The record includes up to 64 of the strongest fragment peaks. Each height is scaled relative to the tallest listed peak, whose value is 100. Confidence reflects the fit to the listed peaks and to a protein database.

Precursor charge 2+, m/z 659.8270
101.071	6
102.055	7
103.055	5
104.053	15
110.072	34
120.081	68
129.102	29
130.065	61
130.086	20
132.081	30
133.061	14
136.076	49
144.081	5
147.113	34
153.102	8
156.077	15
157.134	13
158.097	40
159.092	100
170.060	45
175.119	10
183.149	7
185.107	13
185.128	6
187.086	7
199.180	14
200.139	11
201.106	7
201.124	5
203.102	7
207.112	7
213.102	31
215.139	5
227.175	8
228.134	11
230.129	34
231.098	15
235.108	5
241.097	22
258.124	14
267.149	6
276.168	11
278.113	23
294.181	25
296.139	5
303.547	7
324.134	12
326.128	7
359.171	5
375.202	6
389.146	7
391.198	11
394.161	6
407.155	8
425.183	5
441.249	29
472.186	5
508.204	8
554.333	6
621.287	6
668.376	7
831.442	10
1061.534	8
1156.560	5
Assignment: WATEYNIFFK
Match probability: 0.99
Molecular formula: C66H87N13O16 | Precursor error: +0.1 ppm | Bond coverage: 8 of 9 | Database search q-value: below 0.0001 | Measured neutral mass: 1317.639 Da | Order not shown by the fragments: W1-A2
Explained peaks:
101.071	6 <none>
102.055	7 <immonium E>
103.055	5 <none>
104.053	15 <none>
110.072	34 <none>
120.081	68 <immonium F>
129.102	29 <y1-H2O>
130.065	61 <none>
130.086	20 <y1-NH3>
132.081	30 <none>
133.061	14 <none>
136.076	49 <immonium Y>
144.081	5 <none>
147.113	34 <y1>
153.102	8 <none>
156.077	15 <none>
157.134	13 <none>
158.097	40 <none>
159.092	100 <immonium W>
170.060	45 <none>
175.119	10 <none>
183.149	7 <none>
185.107	13 <none>
185.128	6 <none>
187.086	7 <none>
199.180	14 <none>
200.139	11 <none>
201.106	7 <none>
201.124	5 <none>
203.102	7 <none>
207.112	7 <none>
213.102	31 <none>
215.139	5 <none>
227.175	8 <none>
228.134	11 <none>
230.129	34 <a2>
231.098	15 <none>
235.108	5 <none>
241.097	22 <none>
258.124	14 <b2>
267.149	6 <none>
276.168	11 <none>
278.113	23 <none>
294.181	25 <y2>
296.139	5 <none>
303.547	7 <none>
324.134	12 <none>
326.128	7 <none>
359.171	5 <b3>
375.202	6 <int NIF>
389.146	7 <int EYN-H2O>
391.198	11 <int YNI>
394.161	6 <int TEY>
407.155	8 <int EYN>
425.183	5 <none>
441.249	29 <y3>
472.186	5 <none>
508.204	8 <int TEYN>
554.333	6 <y4>
621.287	6 <none>
668.376	7 <y5>
831.442	10 <y6>
1061.534	8 <y8>
1156.560	5 <none>

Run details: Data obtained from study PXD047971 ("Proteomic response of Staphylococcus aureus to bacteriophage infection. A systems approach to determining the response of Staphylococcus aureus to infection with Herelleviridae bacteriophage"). The biological material was derived from Staphylococcus aureus. Sample details: strain: SA191REV (sequence type 239); material: cells; medium: LB. Protease used: trypsin. Mass spectrometer: Q Exactive HF.